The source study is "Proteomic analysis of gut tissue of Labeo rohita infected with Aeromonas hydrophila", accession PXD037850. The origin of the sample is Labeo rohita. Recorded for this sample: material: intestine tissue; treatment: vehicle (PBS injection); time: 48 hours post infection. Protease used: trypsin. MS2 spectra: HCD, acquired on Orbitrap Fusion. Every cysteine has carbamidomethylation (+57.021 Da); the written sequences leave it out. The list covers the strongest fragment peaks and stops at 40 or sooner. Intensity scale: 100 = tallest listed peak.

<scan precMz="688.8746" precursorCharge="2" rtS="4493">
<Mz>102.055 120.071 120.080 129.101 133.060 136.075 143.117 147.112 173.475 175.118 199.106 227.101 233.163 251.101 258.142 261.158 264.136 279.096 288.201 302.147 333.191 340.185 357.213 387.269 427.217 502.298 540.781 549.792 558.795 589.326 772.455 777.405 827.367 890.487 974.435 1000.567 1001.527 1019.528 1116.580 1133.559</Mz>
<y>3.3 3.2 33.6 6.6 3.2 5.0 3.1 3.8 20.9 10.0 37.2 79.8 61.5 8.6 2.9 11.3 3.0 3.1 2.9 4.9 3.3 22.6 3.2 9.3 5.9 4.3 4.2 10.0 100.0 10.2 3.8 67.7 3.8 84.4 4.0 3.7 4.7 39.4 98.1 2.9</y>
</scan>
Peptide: FIPELSTSDVLR
Confidence: 0.99
PTMs: none
Formula: C62H101N15O20
Monoisotopic mass: 1375.7347 Da
Mass error: -0.1 ppm
Explained intensity: 88%
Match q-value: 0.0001
Protein match: L-2-hydroxyglutarate dehydrogenase, mitochondrial (H4Q32_009440, A0ABQ8M5N9)
Location: 391-402
Protein's organism: Labeo rohita
Interpreted peaks: 102.055 is E immonium, 120.080 is F immonium, 175.118 is y1, 199.106 is int(PE-28), 227.101 is int(PE), 233.163 is a2, 261.158 is b2, 288.201 is y2, 340.185 is int(IPE), 387.269 is y3, 427.217 is int(PELS), 502.298 is y4, 549.792 is y10-18^2, 558.795 is y10^2, 589.326 is y5, 777.405 is y7, 890.487 is y8, 1001.527 is y9-18, 1019.528 is y9, 1116.580 is y10